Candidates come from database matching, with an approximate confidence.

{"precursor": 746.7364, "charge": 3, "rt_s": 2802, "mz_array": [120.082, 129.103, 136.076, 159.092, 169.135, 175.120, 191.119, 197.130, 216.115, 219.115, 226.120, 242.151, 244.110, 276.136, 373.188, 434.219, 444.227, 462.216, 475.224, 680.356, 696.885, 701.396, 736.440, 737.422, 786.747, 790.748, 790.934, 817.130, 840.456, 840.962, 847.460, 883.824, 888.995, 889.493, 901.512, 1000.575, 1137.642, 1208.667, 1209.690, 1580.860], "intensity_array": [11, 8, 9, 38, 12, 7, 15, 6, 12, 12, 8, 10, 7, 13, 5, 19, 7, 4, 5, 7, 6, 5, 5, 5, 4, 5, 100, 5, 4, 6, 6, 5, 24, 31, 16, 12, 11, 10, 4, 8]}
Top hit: AFGWPVPQFAHVSLILGQDR
Conf.: almost certain
Modified residues: none
Theoretical neutral mass: 2237.1746 Da
Mass error: +5.7 ppm
Cleavages seen: 11 of 19
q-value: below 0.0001
Fragment ions:
- immonium F, 120.082
- immonium W, 159.092
- int PV-CO, 169.135
- y1, 175.120
- a2, 191.119
- int PV, 197.130
- int GW-CO, 216.115
- b2, 219.115
- int PQ, 226.120
- int GW, 244.110
- b3, 276.136
- int PQF, 373.188
- a4, 434.219
- int PQFA, 444.227
- b4, 462.216
- y4, 475.224
- int PQFAHV, 680.356
- y6, 701.396
- y14++, 790.934
- y16++, 888.995
- y16++ isotope, 889.493
- y8, 901.512
- y9, 1000.575
- y10, 1137.642
- y11, 1208.667
- y14, 1580.860

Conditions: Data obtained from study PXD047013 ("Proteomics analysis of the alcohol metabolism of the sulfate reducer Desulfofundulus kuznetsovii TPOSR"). Organism: Desulfofundulus sp. TPOSR. Digested with trypsin. Mass spectrometer: Orbitrap Exploris 480. Fragmentation method: HCD.